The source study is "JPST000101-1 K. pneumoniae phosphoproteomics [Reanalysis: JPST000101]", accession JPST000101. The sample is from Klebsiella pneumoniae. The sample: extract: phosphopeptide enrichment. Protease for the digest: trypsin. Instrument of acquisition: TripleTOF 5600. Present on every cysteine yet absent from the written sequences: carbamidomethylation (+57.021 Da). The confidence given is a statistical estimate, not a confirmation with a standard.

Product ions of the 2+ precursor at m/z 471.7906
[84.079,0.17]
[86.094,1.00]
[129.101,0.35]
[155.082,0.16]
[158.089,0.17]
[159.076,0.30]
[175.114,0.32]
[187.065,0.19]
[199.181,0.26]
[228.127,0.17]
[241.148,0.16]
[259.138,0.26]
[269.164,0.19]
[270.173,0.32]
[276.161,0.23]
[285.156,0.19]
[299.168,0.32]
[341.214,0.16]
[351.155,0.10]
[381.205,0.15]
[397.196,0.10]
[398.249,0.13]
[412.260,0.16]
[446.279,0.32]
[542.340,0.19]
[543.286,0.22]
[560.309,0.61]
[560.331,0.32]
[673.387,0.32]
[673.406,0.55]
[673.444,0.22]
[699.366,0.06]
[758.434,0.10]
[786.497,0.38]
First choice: GVILNAVTR
Match probability: 99%
PTMs: none
Share of listed intensity explained: 46%
Bonds covered: 5 of 8
Order not shown by the fragments: G1-V2, A6-V7, T8-R9
Fragment ions: y2 276.161, y4 446.279, y5 560.309, y6 673.406, y7 786.497, y2-NH3 259.138, y5-NH3 543.286, a2 129.101, ILNA internal 412.260, imm(L/I) 86.094